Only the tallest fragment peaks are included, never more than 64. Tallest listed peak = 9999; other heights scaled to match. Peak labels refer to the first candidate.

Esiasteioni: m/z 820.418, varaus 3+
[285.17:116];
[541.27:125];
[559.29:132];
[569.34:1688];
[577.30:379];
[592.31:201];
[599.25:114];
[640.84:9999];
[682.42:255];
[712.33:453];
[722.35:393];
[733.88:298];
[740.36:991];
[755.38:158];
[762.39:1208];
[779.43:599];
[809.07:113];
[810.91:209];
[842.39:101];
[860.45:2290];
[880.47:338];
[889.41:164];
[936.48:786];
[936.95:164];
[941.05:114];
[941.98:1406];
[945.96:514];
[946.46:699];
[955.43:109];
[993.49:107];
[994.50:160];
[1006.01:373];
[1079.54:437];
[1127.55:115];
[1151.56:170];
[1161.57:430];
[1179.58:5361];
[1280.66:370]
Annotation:
640.84,y11++
1179.58,b10
860.45,y15++
569.34,y5
941.98,y16++
762.39,y13++
740.36,b6
936.48,b8
712.33,int(PPM[Oxidation]QEL)
1079.54,y18++
1161.57,b10-H2O
722.35,b6-H2O
577.30,b5
1006.01,y17++
1280.66,y11
733.88,y12++
682.42,y6
592.31,y10++
559.29,b5-H2O
285.17,y5++
599.25,int(PPM[Oxidation]QE)
993.49,b9
Proposed peptides:
  TTVFQYPVGWPPM[Oxidation]QELPPSLR | near certain, 99%
Modifications: oxidation on M13 | Chemical formula: C115H171N27O31S | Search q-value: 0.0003 | Protein: Zinc finger matrin-type protein 5 (Zmat5, Q9CQR5) | Protein positions: 134-154 | Species: Mus musculus

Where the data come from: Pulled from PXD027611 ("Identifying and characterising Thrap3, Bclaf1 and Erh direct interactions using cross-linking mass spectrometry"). Sample origin: Mus musculus. Digested with trypsin. Acquired on Orbitrap Fusion Lumos with CID.